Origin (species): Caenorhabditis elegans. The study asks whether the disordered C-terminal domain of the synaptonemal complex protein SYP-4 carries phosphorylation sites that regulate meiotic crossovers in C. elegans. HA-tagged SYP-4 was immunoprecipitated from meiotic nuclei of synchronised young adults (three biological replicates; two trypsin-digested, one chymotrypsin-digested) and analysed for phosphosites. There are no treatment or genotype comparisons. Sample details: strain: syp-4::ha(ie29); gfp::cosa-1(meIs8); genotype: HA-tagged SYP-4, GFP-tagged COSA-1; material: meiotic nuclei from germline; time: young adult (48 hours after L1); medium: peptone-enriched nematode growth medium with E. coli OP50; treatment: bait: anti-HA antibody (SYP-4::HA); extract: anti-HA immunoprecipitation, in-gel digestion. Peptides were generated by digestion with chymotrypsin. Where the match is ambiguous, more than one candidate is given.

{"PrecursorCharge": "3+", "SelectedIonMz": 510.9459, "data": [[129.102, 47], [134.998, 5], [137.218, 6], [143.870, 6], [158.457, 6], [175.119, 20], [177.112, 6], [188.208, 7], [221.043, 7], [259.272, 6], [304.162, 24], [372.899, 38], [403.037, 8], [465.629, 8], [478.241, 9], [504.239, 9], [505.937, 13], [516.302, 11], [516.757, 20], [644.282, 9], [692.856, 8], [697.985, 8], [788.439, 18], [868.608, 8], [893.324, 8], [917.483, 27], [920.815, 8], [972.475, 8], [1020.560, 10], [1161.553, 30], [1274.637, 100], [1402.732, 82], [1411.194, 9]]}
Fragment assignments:
mz,ion
175.119,y1 +R
304.162,y2 +E
504.239,y4 +AE
788.439,y6 +KR
917.483,y7 +E
516.757,y8(2+) +D
1161.553,y9 +E
1274.637,y10 +I
1402.732,y11 +K
129.102,b2(2+) +KK
Sequence: KKIEDEKRAEER (99%)
Mods: none | Chemical formula: C63H111N21O23 | Cleavages seen: 9 of 11 | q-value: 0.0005 | Neutral mass: 1529.816 Da | Order not fixed by the main ion series: K7-R8, A9-E10